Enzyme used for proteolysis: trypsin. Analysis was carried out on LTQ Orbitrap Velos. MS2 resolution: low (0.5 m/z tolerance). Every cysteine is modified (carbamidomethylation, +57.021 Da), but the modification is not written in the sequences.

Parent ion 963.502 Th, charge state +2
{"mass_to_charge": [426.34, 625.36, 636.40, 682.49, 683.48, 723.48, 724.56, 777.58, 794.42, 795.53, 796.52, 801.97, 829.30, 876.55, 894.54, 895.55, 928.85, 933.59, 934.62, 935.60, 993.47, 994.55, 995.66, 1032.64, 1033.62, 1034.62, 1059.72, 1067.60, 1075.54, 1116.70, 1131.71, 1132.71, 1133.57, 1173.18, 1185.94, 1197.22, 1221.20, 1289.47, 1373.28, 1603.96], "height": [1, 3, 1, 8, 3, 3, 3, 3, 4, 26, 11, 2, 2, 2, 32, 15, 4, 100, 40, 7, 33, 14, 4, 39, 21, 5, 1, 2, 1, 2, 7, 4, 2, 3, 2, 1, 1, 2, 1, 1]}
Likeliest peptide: [Gln->pyro-Glu]-QLVADDGLVVPLSNAEFR, probable, 90%
Chemical formula: C86H136N22O28; Theoretical neutral mass: 1924.9894 Da; Backbone bonds with an ion: 7 of 17; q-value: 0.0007; Observed mass: 1924.989 Da; Order not fixed by the main ion series: Q1-D6, P11-L12, N14-R18
Assigned peaks: b6 at 625.36 | y5 at 636.40 | b7 at 682.49 | b7+i at 683.48 | y6 at 723.48 | b8-H2O at 777.58 | b8 at 795.53 | b8+i at 796.52 | b9-H2O at 876.55 | b9 at 894.54 | b9+i at 895.55 | y8 at 933.59 | y8+i at 934.62 | b10 at 993.47 | b10+i at 994.55 | y9 at 1032.64 | y9+i at 1033.62 | y10 at 1131.71 | y10+i at 1132.71